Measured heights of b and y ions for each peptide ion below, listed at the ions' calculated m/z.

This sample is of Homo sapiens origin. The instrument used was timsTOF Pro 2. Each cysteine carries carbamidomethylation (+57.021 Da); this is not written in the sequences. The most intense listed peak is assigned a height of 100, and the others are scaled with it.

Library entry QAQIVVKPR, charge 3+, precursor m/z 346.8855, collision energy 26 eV
pic 272.17 intensité 27 y2
pic 299.71 intensité 12 y5^2
pic 328.16 intensité 13 b3
pic 400.27 intensité 15 y3
pic 499.34 intensité 51 y4
pic 598.40 intensité 100 y5
pic 711.49 intensité 18 y6

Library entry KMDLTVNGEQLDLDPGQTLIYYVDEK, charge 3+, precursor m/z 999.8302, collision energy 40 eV
pic 375.17 intensité 25 b3
pic 391.18 intensité 48 y3
pic 488.25 intensité 17 b4
pic 490.25 intensité 32 y4
pic 558.77 intensité 29 b10^2
pic 572.30 intensité 31 y9^2
pic 589.30 intensité 21 b5
pic 615.31 intensité 30 b11^2
pic 653.31 intensité 36 y5
pic 672.83 intensité 35 b12^2
pic 688.37 intensité 32 b6
pic 713.37 intensité 100 y12^2
pic 729.37 intensité 45 b13^2
pic 770.88 intensité 49 y13^2
pic 786.88 intensité 39 b14^2
pic 802.41 intensité 13 b7
pic 816.38 intensité 46 y6
pic 835.41 intensité 19 b15^2
pic 859.43 intensité 15 b8
pic 863.92 intensité 35 b16^2
pic 884.94 intensité 17 y15^2
pic 927.95 intensité 14 b17^2
pic 929.46 intensité 41 y7
pic 941.48 intensité 29 y16^2
pic 978.47 intensité 20 b18^2
pic 988.48 intensité 24 b9
pic 1035.01 intensité 29 b19^2
pic 1042.55 intensité 18 y8
pic 1070.03 intensité 22 y18^2
pic 1091.56 intensité 23 b20^2
pic 1116.54 intensité 29 b10
pic 1143.59 intensité 27 y9
pic 1155.56 intensité 2 y20^2
pic 1173.09 intensité 21 b21^2
pic 1229.62 intensité 7 b11
pic 1254.62 intensité 10 b22^2
pic 1255.62 intensité 9 y22^2
pic 1271.65 intensité 9 y10
pic 1304.15 intensité 15 b23^2
pic 1328.67 intensité 19 y11
pic 1344.65 intensité 19 b12
pic 1425.73 intensité 34 y12
pic 1457.73 intensité 28 b13
pic 1540.75 intensité 3 y13
pic 1572.76 intensité 14 b14
pic 1653.84 intensité 10 y14

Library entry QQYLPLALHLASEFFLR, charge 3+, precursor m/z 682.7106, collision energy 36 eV
pic 560.30 intensité 100 y9^2
pic 582.34 intensité 32 y4
pic 652.36 intensité 54 y11^2
pic 757.43 intensité 83 y13^2
pic 798.41 intensité 30 y6
pic 813.97 intensité 48 y14^2
pic 814.45 intensité 77 b7
pic 869.45 intensité 58 y7
pic 895.50 intensité 62 y15^2
pic 927.53 intensité 65 b8
pic 982.54 intensité 33 y8
pic 1119.59 intensité 46 y9

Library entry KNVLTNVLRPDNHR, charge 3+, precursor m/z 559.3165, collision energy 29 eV
pic 342.21 intensité 51 b3
pic 426.22 intensité 43 y3
pic 455.30 intensité 45 b4
pic 611.33 intensité 56 y10^2
pic 625.86 intensité 52 b11^2
pic 638.30 intensité 27 y5
pic 667.87 intensité 100 y11^2
pic 670.39 intensité 30 b6
pic 717.40 intensité 51 y12^2
pic 774.42 intensité 81 y13^2

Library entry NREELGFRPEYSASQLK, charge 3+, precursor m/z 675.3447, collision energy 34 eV
pic 388.26 intensité 27 y3
pic 501.76 intensité 44 b8^2
pic 529.24 intensité 47 b4
pic 550.29 intensité 33 b9^2
pic 614.81 intensité 33 b10^2
pic 663.35 intensité 57 y11^2
pic 699.34 intensité 33 b6
pic 739.85 intensité 4 b12^2
pic 748.40 intensité 38 y13^2
pic 775.37 intensité 20 b13^2
pic 796.42 intensité 38 y7
pic 818.89 intensité 100 b14^2
pic 846.41 intensité 21 b7
pic 877.44 intensité 40 y15^2
pic 882.92 intensité 23 b15^2
pic 925.46 intensité 20 y8
pic 939.46 intensité 55 b16^2
pic 1022.52 intensité 37 y9

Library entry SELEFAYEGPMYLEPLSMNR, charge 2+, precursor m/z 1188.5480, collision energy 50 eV
pic 289.16 intensité 48 y2
pic 330.17 intensité 56 b3
pic 420.20 intensité 99 y3
pic 459.21 intensité 76 b4
pic 507.23 intensité 43 y4
pic 606.28 intensité 60 b5
pic 677.31 intensité 58 b6
pic 717.37 intensité 100 y6
pic 840.38 intensité 38 b7
pic 846.41 intensité 88 y7
pic 959.50 intensité 50 y8
pic 969.42 intensité 57 b8
pic 1026.44 intensité 68 b9
pic 1122.56 intensité 46 y9
pic 1123.49 intensité 83 b10
pic 1253.60 intensité 34 y10
pic 1350.65 intensité 75 y11
pic 1407.68 intensité 37 y12
pic 1417.60 intensité 10 b12
pic 1536.72 intensité 42 y13
pic 1659.72 intensité 36 b14

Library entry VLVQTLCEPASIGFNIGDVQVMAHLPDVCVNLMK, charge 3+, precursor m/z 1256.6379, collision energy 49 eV
pic 440.29 intensité 38 b4
pic 541.33 intensité 20 b5
pic 654.42 intensité 36 b6
pic 764.38 intensité 26 y6
pic 814.45 intensité 44 b7
pic 863.45 intensité 15 y7
pic 877.94 intensité 40 y15^2
pic 927.48 intensité 53 y16^2
pic 943.49 intensité 100 b8
pic 984.99 intensité 27 y17^2
pic 1013.50 intensité 37 y18^2
pic 1040.54 intensité 10 b9
pic 1075.53 intensité 34 y9
pic 1111.58 intensité 20 b10
pic 1200.60 intensité 34 y21^2
pic 1229.11 intensité 46 y22^2
pic 1347.19 intensité 39 b25^2
pic 1413.21 intensité 40 y26^2
pic 1477.73 intensité 24 y27^2
pic 1515.79 intensité 15 b14
pic 1557.75 intensité 58 y28^2

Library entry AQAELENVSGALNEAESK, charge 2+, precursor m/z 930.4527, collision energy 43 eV
pic 363.19 intensité 36 y3
pic 400.18 intensité 53 b4
pic 513.27 intensité 58 b5
pic 563.27 intensité 48 y5
pic 642.31 intensité 50 b6
pic 677.31 intensité 100 y6
pic 756.35 intensité 51 b7
pic 790.39 intensité 61 y7
pic 855.42 intensité 54 b8
pic 861.43 intensité 59 y8
pic 918.45 intensité 41 y9
pic 942.45 intensité 59 b9
pic 1005.48 intensité 29 y10
pic 1104.55 intensité 67 y11
pic 1183.60 intensité 33 b12
pic 1218.60 intensité 73 y12
pic 1347.64 intensité 85 y13

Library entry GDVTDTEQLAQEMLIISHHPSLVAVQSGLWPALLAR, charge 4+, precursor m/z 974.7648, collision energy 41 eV
pic 272.12 intensité 21 b3
pic 320.71 intensité 34 y6^2
pic 359.24 intensité 42 y3
pic 373.17 intensité 46 b4
pic 413.75 intensité 45 y7^2
pic 472.32 intensité 12 y4
pic 488.20 intensité 37 b5
pic 543.36 intensité 20 y5
pic 589.25 intensité 23 b6
pic 640.41 intensité 100 y6
pic 718.29 intensité 26 b7
pic 826.49 intensité 33 y7
pic 846.35 intensité 17 b8
pic 939.58 intensité 41 y8
pic 959.43 intensité 17 b9
pic 996.60 intensité 21 y9
pic 1060.01 intensité 25 b19^2
pic 1083.63 intensité 8 y10
pic 1208.59 intensité 37 b22^2
pic 1211.69 intensité 17 y11
pic 1293.65 intensité 30 b24^2
pic 1343.18 intensité 25 b25^2
pic 1381.80 intensité 25 y13
pic 1407.21 intensité 27 b26^2
pic 1479.24 intensité 23 b28^2
pic 1480.86 intensité 20 y14
pic 1531.69 intensité 7 b14
pic 1535.78 intensité 22 b29^2
pic 1628.82 intensité 27 b30^2

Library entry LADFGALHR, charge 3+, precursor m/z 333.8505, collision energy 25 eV
pic 248.65 intensité 20 y4^2
pic 277.16 intensité 70 y5^2
pic 312.18 intensité 53 y2
pic 425.26 intensité 67 y3
pic 496.30 intensité 100 y4
pic 504.25 intensité 52 b5
pic 553.32 intensité 97 y5
pic 575.28 intensité 46 b6
pic 700.39 intensité 63 y6
pic 815.42 intensité 27 y7

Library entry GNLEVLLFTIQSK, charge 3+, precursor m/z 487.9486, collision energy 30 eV
pic 414.20 intensité 100 b4
pic 576.34 intensité 80 y5
pic 702.91 intensité 9 y12^2
pic 723.40 intensité 73 y6
pic 739.43 intensité 54 b7
pic 836.49 intensité 75 y7

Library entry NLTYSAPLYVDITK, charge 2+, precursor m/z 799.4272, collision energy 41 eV
pic 361.24 intensité 28 y3
pic 476.27 intensité 56 y4
pic 492.25 intensité 54 b4
pic 575.34 intensité 9 y5
pic 579.28 intensité 39 b5
pic 738.40 intensité 94 y6
pic 747.37 intensité 60 b7
pic 851.49 intensité 41 y7
pic 948.54 intensité 89 y8
pic 1019.58 intensité 63 y9
pic 1106.61 intensité 71 y10
pic 1269.67 intensité 48 y11
pic 1370.72 intensité 100 y12

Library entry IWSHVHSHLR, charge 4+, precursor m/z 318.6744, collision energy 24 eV
pic 288.20 intensité 60 y2
pic 325.18 intensité 93 y5^2
pic 425.26 intensité 76 y3
pic 443.24 intensité 84 y7^2
pic 486.76 intensité 72 y8^2
pic 512.29 intensité 49 y4
pic 649.35 intensité 99 y5
pic 748.42 intensité 100 y6

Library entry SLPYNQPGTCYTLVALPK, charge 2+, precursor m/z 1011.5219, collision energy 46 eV
pic 244.17 intensité 36 y2
pic 298.18 intensité 24 b3
pic 357.25 intensité 37 y3
pic 428.29 intensité 37 y4
pic 461.24 intensité 31 b4
pic 527.36 intensité 19 y5
pic 575.28 intensité 83 b5
pic 640.44 intensité 28 y6
pic 703.34 intensité 100 b6
pic 741.49 intensité 37 y7
pic 800.39 intensité 56 b7
pic 857.42 intensité 26 b8
pic 904.55 intensité 38 y8
pic 958.46 intensité 20 b9
pic 1064.58 intensité 15 y9
pic 1118.49 intensité 30 b10
pic 1165.63 intensité 25 y10
pic 1222.65 intensité 3 y11
pic 1319.70 intensité 45 y12
pic 1447.76 intensité 6 y13
pic 1561.80 intensité 12 y14